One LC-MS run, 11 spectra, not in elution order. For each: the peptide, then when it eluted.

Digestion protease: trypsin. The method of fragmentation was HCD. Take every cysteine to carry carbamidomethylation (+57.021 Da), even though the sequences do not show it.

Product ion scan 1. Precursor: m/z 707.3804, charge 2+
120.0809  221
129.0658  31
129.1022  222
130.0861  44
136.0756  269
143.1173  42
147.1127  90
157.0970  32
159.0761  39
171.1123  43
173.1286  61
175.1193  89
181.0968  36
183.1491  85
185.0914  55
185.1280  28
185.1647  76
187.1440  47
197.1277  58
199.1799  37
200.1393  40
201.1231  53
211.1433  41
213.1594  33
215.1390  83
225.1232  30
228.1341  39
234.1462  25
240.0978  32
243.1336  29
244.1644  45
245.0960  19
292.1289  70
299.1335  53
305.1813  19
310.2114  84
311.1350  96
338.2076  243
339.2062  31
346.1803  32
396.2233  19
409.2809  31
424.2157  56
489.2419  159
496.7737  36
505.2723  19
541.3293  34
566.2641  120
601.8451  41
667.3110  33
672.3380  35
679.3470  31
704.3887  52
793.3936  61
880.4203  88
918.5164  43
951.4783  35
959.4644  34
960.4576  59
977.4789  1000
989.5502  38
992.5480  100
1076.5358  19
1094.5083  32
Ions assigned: y1 +R 175.1193, y3 +GN 346.1803, y5 +GY 566.2641, y6 +L 679.3470, y7 +N 793.3936, y8 +S 880.4203, y9 +P 977.4789, y9(2+) 489.2419, y10 +V 1076.5358, b2 +[Gln->pyro-Glu]-QI 225.1232, b3 +I 338.2076, y9-18 959.4644, y9-17 960.4576, a2 197.1277, a3 310.2114, internal LG-28 143.1173, internal PS-28 157.0970, internal LG 171.1123, internal PS 185.0914, internal IV-28 185.1647, internal NL-28 200.1393, internal IV 213.1594, internal NL 228.1341, internal PSN 299.1335, imm. Y 136.0756
Top hit: [Gln->pyro-Glu]-QIIVPSNLGYGNR
Conf.: confident
RT (min): 60.0

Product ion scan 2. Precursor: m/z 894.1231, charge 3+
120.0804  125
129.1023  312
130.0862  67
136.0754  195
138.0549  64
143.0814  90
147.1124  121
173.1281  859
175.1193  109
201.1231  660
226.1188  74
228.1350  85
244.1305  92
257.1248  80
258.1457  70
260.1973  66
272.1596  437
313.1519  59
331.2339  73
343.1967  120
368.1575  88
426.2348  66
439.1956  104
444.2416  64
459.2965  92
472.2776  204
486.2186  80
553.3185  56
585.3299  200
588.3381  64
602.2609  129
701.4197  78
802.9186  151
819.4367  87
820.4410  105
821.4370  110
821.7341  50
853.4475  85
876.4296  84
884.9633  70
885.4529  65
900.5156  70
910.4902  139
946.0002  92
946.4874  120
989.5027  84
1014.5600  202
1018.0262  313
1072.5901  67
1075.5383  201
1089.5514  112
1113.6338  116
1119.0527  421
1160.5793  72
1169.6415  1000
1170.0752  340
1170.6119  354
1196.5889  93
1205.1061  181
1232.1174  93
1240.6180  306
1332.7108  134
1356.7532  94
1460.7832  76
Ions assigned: y1 +K 147.1124, y2 +L 260.1973, y3 +A 331.2339, y5 +GA 459.2965, y6 +E 588.3381, y7 +L 701.4197, y9 +AQ 900.5156, y10 +N 1014.5600, y11 +V 1113.6338, y13 +DK 1356.7532, y16(2+) +SYV 853.4475, y17(2+) +N 910.4902, y18(2+) +A 946.0002, y19(2+) +S 989.5027, y20(2+) +G 1018.0262, y21(2+) +D 1075.5383, y22(2+) +S 1119.0527, y24(2+) +AT 1205.1061, y25(2+) +A 1240.6180, b2 +SI 201.1231, b3 +A 272.1596, b4 +A 343.1967, b5 +T 444.2416, y1-18 129.1023, y1-17 130.0862, y23-18(2+) 1160.5793, y24-17(2+) 1196.5889, y25-17(2+) 1232.1174, b5-18 426.2348, a2 173.1281, internal AA 143.0814, internal DK 244.1305, imm. Y 136.0754
Top hit: SIAATSDGSANSYVDKVNAQLEGAALK
Conf.: confident
RT (min): 54.9

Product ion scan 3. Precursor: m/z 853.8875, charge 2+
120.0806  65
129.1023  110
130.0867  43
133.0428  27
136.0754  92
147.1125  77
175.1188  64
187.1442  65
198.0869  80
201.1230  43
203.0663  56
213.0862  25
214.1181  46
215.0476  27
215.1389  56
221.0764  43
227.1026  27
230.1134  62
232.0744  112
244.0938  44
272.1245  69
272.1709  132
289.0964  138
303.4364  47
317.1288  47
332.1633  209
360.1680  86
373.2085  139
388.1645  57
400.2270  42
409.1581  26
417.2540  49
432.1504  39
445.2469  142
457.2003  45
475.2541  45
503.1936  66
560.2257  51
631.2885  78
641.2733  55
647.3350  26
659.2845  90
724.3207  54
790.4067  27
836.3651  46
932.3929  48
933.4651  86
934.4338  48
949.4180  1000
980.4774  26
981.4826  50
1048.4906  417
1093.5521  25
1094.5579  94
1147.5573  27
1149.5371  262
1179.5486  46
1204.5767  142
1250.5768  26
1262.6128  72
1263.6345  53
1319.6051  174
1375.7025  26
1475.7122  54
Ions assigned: y1 +R 175.1188, y2 +P 272.1709, y8 949.4180, y9 +V 1048.4906, y10 +V 1147.5573, y11 +G 1204.5767, y12 +D 1319.6051, y14 +GV 1475.7122, b2 +AC 232.0744, b3 +G 289.0964, b4 +V 388.1645, b5 +D 503.1936, b7 +GV 659.2845, y8-17 932.3929, b7-18 641.2733, a4 360.1680, a7 631.2885, internal EP 227.1026, internal GVD 272.1245, internal CGV 317.1288, imm. C(cam) 133.0428, imm. Y 136.0754
Top hit: ACGVDGVVPGAYCEPR
Conf.: confident
RT (min): 32.9

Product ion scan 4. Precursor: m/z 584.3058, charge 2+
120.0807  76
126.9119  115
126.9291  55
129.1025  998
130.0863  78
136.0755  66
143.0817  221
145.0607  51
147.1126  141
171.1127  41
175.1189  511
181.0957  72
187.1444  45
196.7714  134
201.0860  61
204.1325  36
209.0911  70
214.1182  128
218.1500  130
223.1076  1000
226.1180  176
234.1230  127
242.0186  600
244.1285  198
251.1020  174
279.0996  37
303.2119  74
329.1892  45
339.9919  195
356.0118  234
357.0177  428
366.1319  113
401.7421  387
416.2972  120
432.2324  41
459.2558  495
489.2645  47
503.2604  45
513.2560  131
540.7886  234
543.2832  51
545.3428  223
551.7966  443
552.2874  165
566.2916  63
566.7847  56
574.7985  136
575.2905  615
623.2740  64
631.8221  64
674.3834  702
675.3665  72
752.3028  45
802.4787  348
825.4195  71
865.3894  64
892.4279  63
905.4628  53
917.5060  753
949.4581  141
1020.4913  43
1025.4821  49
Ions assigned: y1 +R 175.1189, y2 +K 303.2119, y3 +I 416.2972, y4 +E 545.3428, y5 +E 674.3834, y6 +K 802.4787, y6(2+) 401.7421, y7 +D 917.5060, y7(2+) 459.2558, y8(2+) +Y 540.7886, b2 +SY 251.1020, b3 +D 366.1319, b5 +KE 623.2740, b6 +E 752.3028, b7 +I 865.3894, a2 223.1076, precursor-18(2+) 575.2905, internal DK 244.1285, internal YD 279.0996, imm. Y 136.0755
Top hit: SYDKEEIKR
Conf.: confident
RT (min): 1.8

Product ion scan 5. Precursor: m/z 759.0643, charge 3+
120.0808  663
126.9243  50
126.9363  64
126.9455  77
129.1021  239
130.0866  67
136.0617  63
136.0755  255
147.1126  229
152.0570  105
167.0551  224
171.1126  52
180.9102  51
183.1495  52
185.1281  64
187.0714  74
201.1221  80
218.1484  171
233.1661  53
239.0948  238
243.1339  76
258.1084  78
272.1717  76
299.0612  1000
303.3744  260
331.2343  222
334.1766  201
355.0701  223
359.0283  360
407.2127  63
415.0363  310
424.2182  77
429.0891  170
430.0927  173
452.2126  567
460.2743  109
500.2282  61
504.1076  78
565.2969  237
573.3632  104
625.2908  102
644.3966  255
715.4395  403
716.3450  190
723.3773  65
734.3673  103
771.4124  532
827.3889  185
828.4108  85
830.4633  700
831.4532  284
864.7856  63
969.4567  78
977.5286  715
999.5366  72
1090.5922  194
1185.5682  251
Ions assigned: y1 +K 147.1126, y2 +A 218.1484, y3 +L 331.2343, y4 +E 460.2743, y5 +L 573.3632, y6 +A 644.3966, y7 +A 715.4395, y8 +D 830.4633, y9 +F 977.5286, y15(2+) 771.4124, b3 +YGI 334.1766, b7 734.3673, b12 1185.5682, y1-18 129.1021, y1-17 130.0866, y2-17 201.1221, internal GI 171.1126, internal AL 185.1281, internal GE 187.0714, internal EL 243.1339, internal AGE 258.1084, internal PPAGE 452.2126, internal PPAGEL 565.2969, imm. F 120.0808, imm. Y 136.0755
Top hit: YGIVEATPPAGELFDAALELAK
Conf.: confident
RT (min): 81.1

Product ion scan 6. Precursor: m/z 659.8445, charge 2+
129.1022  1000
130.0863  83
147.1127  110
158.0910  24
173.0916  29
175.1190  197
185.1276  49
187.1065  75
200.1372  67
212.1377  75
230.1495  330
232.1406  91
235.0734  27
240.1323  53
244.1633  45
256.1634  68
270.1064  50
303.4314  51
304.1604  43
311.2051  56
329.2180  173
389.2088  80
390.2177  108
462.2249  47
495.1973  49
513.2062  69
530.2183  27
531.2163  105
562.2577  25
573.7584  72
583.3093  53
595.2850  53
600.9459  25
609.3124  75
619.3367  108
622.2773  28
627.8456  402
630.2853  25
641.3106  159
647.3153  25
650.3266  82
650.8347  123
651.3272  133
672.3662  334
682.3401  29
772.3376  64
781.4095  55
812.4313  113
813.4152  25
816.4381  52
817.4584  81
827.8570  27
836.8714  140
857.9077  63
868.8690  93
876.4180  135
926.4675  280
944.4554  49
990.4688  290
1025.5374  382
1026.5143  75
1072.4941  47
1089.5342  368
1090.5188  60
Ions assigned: y1 +R 175.1190, y2 +E 304.1604, y4 +TG 462.2249, y6 +PL 672.3662, y8 +GM[Oxidation] 876.4180, y9 +N 990.4688, y10 +V 1089.5342, y11(2+) +K 609.3124, b2 +TK 230.1495, b3 +V 329.2180, b6 +NGM[Oxidation] 647.3153, y1-17 158.0910, y9-64 926.4675, y10-64 1025.5374, y10-17 1072.4941, b2-18 212.1377, b3-18 311.2051, b6-17 630.2853, precursor-64(2+) 627.8456, precursor-18(2+) 650.8347, precursor-17(2+) 651.3272
Top hit: TKVNGM[Oxidation]PLTGER
Conf.: confident
RT (min): 6.9

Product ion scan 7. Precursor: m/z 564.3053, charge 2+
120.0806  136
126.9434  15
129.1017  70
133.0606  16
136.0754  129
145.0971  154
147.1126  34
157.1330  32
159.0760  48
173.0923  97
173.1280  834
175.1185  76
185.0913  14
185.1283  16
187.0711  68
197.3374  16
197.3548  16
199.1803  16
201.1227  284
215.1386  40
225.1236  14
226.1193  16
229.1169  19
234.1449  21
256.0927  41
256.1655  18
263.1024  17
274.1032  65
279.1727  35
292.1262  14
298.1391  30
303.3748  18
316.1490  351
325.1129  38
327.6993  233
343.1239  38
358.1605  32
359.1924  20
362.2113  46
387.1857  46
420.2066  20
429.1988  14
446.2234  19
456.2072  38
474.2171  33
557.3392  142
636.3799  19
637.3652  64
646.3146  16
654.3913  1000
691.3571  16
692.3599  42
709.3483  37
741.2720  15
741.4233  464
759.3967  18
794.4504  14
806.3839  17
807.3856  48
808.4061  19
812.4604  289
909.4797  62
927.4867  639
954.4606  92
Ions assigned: y1 +R 175.1185, y5 557.3392, y5(2+) 279.1727, y6 +P 654.3913, y6(2+) 327.6993, y7 +S 741.4233, y8 +A 812.4604, y9 +D 927.4867, b2 +SL 201.1227, b3 +D 316.1490, b4 +A 387.1857, b5 +S 474.2171, y6-18 636.3799, y6-17 637.3652, y7-18(2+) 362.2113, y8-18 794.4504, y9-18 909.4797, b3-18 298.1391, b5-18 456.2072, a2 173.1280, a4 359.1924, a5 446.2234, internal AT-28 145.0971, internal AS 159.0760, internal AT 173.0923, internal SP 185.0913, internal DA 187.0711, internal TI 215.1386, internal LD 229.1169, internal DAS-18 256.0927, internal DAS 274.1032
Top hit: SLDASPPATIR
Conf.: confident
RT (min): 24.4

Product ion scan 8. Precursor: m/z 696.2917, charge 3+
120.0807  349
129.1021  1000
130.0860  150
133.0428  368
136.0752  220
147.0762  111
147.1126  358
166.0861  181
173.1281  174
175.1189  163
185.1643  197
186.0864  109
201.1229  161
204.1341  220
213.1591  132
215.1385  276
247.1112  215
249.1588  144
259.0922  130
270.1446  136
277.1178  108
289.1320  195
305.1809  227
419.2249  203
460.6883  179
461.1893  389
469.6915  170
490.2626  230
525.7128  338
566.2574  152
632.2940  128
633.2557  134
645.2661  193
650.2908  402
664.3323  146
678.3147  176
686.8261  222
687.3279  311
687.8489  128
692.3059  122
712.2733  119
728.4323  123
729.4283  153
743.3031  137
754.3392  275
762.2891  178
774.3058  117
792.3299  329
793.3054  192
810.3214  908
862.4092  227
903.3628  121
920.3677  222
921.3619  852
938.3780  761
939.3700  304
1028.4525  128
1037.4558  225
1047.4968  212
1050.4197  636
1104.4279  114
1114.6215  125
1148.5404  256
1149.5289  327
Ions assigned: y1 +K 147.1126, y2 +G 204.1341, y3 +T 305.1809, y4 +N 419.2249, y5 +A 490.2626, y6 +C 650.2908, y7 +C 810.3214, y8 +Q 938.3780, y8(2+) 469.6915, y9 +V 1037.4558, b2 +CK 289.1320, b6 645.2661, b7 +F 792.3299, b8 +E 921.3619, b8(2+) 461.1893, b9 +E 1050.4197, b9(2+) 525.7128, y1-18 129.1021, y1-17 130.0860, y6-17 633.2557, y7-17 793.3054, y8-18 920.3677, y8-18(2+) 460.6883, b8-18 903.3628, a1 133.0428, internal AN 186.0864, internal EE 259.0922, internal FE 277.1178, imm. F 120.0807
Top hit: CKPDGSFEEVQCCANTGK
Conf.: confident
RT (min): 16.4

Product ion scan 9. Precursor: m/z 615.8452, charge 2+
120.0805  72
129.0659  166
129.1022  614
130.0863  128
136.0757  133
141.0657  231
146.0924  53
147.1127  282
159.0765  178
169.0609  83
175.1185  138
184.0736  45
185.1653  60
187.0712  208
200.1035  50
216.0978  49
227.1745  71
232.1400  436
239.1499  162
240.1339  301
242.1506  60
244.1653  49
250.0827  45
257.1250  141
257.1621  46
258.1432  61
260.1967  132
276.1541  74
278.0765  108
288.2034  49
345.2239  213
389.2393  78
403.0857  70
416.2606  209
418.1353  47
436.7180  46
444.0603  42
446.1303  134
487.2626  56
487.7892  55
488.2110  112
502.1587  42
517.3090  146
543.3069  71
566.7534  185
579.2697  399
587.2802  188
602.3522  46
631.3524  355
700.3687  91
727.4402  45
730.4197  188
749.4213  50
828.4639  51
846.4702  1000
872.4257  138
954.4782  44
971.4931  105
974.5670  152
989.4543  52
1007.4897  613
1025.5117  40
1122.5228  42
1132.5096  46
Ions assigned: y1 +K 147.1127, y2 +I 260.1967, y5 +NEV 602.3522, y6 +F 749.4213, y7 +P 846.4702, y8 +K 974.5670, y8(2+) 487.7892, b2 +GA 129.0659, b3 +Q 257.1250, b8 872.4257, b8(2+) 436.7180, b9 +V 971.4931, y1-18 129.1022, y1-17 130.0863, y7-18 828.4639, y9-17(2+) 543.3069, b9-17 954.4782, internal KPFN 487.2626, internal PFNE 488.2110, internal PFNEV 587.2802, internal PFNEVI 700.3687, imm. F 120.0805
Top hit: GAQKPFNEVIK
Conf.: confident
RT (min): 16.8

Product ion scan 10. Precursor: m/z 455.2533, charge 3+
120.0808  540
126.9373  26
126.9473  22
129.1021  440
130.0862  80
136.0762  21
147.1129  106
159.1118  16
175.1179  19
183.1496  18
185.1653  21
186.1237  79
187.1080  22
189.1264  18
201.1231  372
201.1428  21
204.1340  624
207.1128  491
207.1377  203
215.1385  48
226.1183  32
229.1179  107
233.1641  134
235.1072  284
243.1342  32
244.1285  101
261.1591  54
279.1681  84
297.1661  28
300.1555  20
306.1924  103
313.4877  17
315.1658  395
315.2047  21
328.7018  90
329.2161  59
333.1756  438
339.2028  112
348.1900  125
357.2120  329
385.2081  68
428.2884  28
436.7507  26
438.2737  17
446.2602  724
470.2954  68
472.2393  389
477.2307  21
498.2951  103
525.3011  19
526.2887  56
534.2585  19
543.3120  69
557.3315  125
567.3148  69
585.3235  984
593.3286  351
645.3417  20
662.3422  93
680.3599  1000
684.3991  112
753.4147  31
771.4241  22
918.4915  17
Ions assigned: y1 +K 147.1129, y2 +G 204.1340, y3 +E 333.1756, y4 +I 446.2602, y5 +F 593.3286, y5(2+) 297.1661, y6 +S 680.3599, b2 +DI 229.1179, b3 +K 357.2120, b4 +D 472.2393, b5 +L 585.3235, b7 +VS 771.4241, b8 +F 918.4915, y1-18 129.1021, y1-17 130.0862, y2-18 186.1237, y2-17 187.1080, y3-18 315.1658, b3-18 339.2028, b5-18 567.3148, b7-18 753.4147, a2 201.1231, a3 329.2161, a5 557.3315, internal SF-28 207.1128, internal IE-28 215.1385, internal FI-28 233.1641, internal SF 235.1072, internal IE 243.1342, internal KD 244.1285, internal FI 261.1591, internal IEG 300.1555, internal SFI 348.1900, internal IKDL 470.2954, internal SFIE 477.2307, imm. F 120.0808
Top hit: DIKDLVSFIEGK
Conf.: confident
RT (min): 70.5

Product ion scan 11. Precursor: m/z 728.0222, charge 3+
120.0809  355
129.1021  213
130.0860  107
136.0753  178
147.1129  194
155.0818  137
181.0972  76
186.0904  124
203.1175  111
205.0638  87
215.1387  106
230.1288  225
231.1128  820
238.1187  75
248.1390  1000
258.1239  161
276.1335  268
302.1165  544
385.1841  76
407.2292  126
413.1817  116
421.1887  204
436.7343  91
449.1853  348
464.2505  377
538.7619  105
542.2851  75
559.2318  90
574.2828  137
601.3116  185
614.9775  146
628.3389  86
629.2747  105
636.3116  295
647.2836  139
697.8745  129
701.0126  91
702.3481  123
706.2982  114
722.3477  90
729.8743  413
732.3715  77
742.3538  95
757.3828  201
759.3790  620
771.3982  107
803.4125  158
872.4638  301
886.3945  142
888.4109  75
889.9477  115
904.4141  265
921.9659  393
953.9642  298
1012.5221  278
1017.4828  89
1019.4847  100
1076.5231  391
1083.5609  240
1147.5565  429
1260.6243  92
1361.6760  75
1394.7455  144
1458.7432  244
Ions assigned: y1 +K 147.1129, y3 +PY 407.2292, y4 +G 464.2505, y5 +H 601.3116, y7 +GT 759.3790, y8 +I 872.4638, y8(2+) 436.7343, y10 +GM[Oxidation] 1076.5231, y10(2+) 538.7619, y11 +A 1147.5565, y11(2+) 574.2828, y13 +TI 1361.6760, y14 +P 1458.7432, y14(2+) 729.8743, y15(2+) +F 803.4125, y18(2+) +PGM[Oxidation] 953.9642, y18(3+) 636.3116, b2 +QF 276.1335, b17(2+) 888.4109, y1-18 129.1021, y1-17 130.0860, y7-17 742.3538, y10-64 1012.5221, y11-64 1083.5609, y11-64(2+) 542.2851, y14-64 1394.7455, y14-64(2+) 697.8745, y18-64(2+) 921.9659, b2-18 258.1239, b4-17 413.1817, b5-18 559.2318, b6-18 706.2982, b9-18 1017.4828, a2 248.1390, precursor-17(3+) 722.3477, internal PG 155.0818, internal GM[Oxidation] 205.0638, internal TI 215.1387, internal PGM[Oxidation] 302.1165, internal FPGM[Oxidation] 449.1853, internal PGM[Oxidation]FPT 647.2836, imm. F 120.0809, imm. Y 136.0753
Top hit: QFPGM[Oxidation]FPTIAGM[Oxidation]IGTHGPYK
Conf.: confident
RT (min): 62.0